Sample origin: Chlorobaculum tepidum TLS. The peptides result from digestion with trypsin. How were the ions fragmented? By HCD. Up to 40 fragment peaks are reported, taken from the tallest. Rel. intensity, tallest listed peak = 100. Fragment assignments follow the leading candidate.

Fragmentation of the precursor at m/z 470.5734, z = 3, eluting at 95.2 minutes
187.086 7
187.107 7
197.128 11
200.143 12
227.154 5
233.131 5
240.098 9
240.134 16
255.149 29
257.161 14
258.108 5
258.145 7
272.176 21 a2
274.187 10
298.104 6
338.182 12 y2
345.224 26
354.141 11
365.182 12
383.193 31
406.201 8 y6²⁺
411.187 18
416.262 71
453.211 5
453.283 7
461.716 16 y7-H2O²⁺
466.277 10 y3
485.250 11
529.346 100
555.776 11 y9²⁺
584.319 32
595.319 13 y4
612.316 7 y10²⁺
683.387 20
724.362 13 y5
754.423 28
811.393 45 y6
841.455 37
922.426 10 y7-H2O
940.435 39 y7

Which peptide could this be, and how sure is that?
WLGIESEEKYR
Estimated confidence: 0.99
Probable second peptide in the scan: VSAVVYFR [z=2] - 187.107 b2 | 258.145 b3 | 485.250 y3 | 584.319 y4 | 683.387 y5 | 754.423 y6 | 841.455 y7